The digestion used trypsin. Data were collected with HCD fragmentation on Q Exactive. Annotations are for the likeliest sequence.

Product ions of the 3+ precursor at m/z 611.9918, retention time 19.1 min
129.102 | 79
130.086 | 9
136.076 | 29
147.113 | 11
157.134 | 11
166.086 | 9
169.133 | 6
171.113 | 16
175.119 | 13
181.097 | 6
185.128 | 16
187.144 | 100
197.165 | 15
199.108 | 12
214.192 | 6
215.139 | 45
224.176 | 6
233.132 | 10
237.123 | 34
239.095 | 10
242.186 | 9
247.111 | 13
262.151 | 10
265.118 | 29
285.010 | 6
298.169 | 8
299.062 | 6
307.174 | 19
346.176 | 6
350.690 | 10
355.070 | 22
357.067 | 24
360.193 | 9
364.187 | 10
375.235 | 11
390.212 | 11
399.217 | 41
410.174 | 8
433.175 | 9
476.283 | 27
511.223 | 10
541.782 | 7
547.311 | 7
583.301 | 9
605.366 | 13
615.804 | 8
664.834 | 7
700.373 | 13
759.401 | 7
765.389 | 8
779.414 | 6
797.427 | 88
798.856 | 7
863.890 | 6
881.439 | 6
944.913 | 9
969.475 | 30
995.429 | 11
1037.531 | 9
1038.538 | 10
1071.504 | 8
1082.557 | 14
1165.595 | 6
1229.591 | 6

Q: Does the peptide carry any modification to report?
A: Yes, namely oxidation on M6.

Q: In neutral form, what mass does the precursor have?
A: 1832.954 Da, from (m/z − 1.00728) × 3.

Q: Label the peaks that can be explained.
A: 136.076 [imm. Y], 175.119 [y1], 214.192 [a2], 224.176 [b2-H2O], 242.186 [b2], 262.151 [y2], 298.169 [y5-H2O(2+)], 307.174 [y5(2+)], 346.176 [internal TYV-H2O], 350.690 [y6(2+)], 360.193 [internal VM(ox)I], 364.187 [internal TYV], 375.235 [y3], 390.212 [y7-H2O(2+)], 399.217 [y7(2+)], 410.174 [internal YVM(ox)], 433.175 [internal M(ox)IGD], 476.283 [y4], 511.223 [internal TYVM(ox)], 541.782 [y10(2+)], 605.366 [b5], 664.834 [y12(2+)], 700.373 [y6], 779.414 [y7-H2O], 797.427 [y7], 969.475 [y9], 1037.531 [b9], 1038.538 [b9+i], 1082.557 [y10], 1165.595 [y11-CH4SO], 1229.591 [y11]

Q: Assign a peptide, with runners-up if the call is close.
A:
1. KITYVM(ox)IGDPSHTLSR: 99%

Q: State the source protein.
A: Alkyl hydroperoxide reductase C (Cthe_1965, A3DGV4, Acetivibrio thermocellus), residues 91 to 106.

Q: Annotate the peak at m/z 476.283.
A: You are looking at y4 at m/z 476.283, which corresponds to the last 4 residues (TLSR), charge 1+.